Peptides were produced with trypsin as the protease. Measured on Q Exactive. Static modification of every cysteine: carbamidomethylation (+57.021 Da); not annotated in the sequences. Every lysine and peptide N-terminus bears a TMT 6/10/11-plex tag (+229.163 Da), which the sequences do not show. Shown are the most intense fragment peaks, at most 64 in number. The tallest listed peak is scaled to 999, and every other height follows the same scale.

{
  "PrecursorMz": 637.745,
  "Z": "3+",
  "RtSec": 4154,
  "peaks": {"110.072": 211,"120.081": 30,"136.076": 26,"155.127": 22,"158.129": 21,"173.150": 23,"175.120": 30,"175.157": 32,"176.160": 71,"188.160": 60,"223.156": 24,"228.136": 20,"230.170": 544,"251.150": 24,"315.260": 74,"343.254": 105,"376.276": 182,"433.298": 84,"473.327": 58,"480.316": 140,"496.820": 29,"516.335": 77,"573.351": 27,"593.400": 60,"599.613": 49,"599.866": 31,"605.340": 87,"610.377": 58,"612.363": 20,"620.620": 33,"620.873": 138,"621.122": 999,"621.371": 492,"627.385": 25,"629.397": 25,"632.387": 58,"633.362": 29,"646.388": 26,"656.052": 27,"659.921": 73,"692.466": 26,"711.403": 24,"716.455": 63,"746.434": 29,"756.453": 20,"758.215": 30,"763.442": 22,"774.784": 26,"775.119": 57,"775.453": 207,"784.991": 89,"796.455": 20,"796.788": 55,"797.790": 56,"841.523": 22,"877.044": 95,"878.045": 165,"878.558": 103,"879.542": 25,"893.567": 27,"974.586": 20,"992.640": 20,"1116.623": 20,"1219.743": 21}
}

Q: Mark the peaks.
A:
- y1 +K, 376.276
- y3 +CK, 893.567
- y4 +V, 992.640
- y4++, 496.820
- y6 +QV, 1219.743
- y6++, 610.377
- y7++ +V, 659.921
- y8++ +I, 716.455
- y9++ +H, 784.991
- b1 +L, 343.254
- b2 +H, 480.316
- b3 +I, 593.400
- b4 +V, 692.466
- a1, 315.260
- imm H, 110.072
- intact tag, 230.170

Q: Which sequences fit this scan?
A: LHIVQVVCKK (confidence 99%)